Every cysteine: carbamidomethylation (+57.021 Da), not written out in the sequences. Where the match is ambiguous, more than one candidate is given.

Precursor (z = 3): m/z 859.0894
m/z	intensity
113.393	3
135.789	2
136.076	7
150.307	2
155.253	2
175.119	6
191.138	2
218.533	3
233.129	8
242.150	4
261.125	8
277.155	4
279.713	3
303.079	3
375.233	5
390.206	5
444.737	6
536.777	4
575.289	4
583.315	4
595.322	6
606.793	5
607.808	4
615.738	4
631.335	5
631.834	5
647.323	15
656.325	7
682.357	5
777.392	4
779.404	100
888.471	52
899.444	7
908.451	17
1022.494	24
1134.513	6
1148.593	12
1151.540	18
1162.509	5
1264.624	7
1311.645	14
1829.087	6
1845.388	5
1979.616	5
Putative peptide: LQPHGQQVPYYLENEPSGYTVR
Conf.: probable
Mods: none
Precursor mass error: -1.5 ppm
Intensity explained: 81%
Cleavages seen: 12 of 21
Protein match: Estrogen receptor (ESR1, P03372)
Peak assignments: y1 = 175.119, y3 = 375.233, y5 = 595.322, y6 = 682.357, y7 = 779.404, y7^2+ = 390.206, y8 = 908.451, y9 = 1022.494, y10 = 1151.540, y11 = 1264.624, b2 = 242.150, b8 = 888.471, b8^2+ = 444.737, b10 = 1148.593, b11 = 1311.645, b11^2+ = 656.325, b13^2+ = 777.392, y10-17 = 1134.513, b11-18^2+ = 647.323, int PY-28 = 233.129, int PY = 261.125, int YL = 277.155, imm Y = 136.076

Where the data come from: The sample was sourced from Homo sapiens. MS/MS fragmentation: HCD.